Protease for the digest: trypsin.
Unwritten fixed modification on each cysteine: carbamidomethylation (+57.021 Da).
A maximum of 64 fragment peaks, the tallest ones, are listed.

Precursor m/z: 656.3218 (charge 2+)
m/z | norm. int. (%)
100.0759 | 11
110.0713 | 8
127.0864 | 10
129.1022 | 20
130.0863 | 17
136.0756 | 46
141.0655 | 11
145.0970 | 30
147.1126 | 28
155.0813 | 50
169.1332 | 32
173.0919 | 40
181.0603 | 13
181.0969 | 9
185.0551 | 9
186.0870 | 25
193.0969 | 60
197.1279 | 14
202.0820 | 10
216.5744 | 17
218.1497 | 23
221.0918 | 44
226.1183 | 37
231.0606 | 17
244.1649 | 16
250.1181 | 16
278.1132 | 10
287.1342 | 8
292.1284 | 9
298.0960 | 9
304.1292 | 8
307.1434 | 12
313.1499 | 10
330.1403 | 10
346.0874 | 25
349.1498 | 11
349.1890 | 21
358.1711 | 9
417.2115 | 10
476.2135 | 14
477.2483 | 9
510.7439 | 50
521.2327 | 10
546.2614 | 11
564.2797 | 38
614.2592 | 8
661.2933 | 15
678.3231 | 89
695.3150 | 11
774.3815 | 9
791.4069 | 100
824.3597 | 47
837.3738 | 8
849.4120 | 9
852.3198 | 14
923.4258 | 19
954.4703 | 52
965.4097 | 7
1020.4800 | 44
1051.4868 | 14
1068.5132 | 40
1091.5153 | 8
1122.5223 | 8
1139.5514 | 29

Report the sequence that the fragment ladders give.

From precursor m/z 656.3218 and charge 2+, the neutral mass comes to 1310.629 Da.

y ladder (C-terminus first), start = water + proton (19.018):
y1 147.1126: +128.0948 = K
y2 218.1497: +71.0371 = A
y3 349.1890: +131.0393 = M
y4 477.2483: +128.0593 = Q
y5 564.2797: +87.0314 = S
y6 678.3231: +114.0434 = N
y7 791.4069: +113.0838 = L/I
y8 954.4703: +163.0634 = Y
y9 1068.5132: +114.0429 = N
y10 1139.5514: +71.0382 = A
Going from the last y ion to the whole peptide (MH+): 172.08 = tentatively A + T, order unknown

b ladder from the N-terminus, baseline proton = 1.007:
b2 173.0919: +172.0846 = tentatively A + T, order unknown
b4 358.1711: +185.0792 = tentatively A + N, or G + Q, order unknown
b5 521.2327: +163.0616 = Y

Combined: <gap 172.0846>ANYLNSQMAK. These steps give only the mass of each gap. Each L may be isoleucine.

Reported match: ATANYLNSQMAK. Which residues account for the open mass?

Gap 172.0846 -> AT (172.085)
Peptide mass: 1310.629 Da (calculated).

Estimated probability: 0.99
Annotated peaks: 791.4069 [y7] | 678.3231 [y6] | 954.4703 [y8] | 155.0813 [b2-H2O] | 136.0756 [imm. Y] | 1068.5132 [y9] | 173.0919 [b2] | 564.2797 [y5] | 226.1183 [b3-H2O] | 145.0970 [a2] | 1139.5514 [y10] | 147.1126 [y1] | 186.0870 [int. AN] | 218.1497 [y2] | 349.1890 [y3] | 129.1022 [y1-H2O] | 130.0863 [y1-NH3] | 250.1181 [int. NY-CO] | 661.2933 [y6-NH3] | 1051.4868 [y9-NH3] | 349.1498 [int. ANY] | 330.1403 [int. NSQ] | 521.2327 [b5] | 278.1132 [int. NY] | 202.0820 [int. NS] | 358.1711 [b4] | 774.3815 [y7-NH3] | 477.2483 [y4] | 1122.5223 [y10-NH3] | 287.1342 [int. TAN]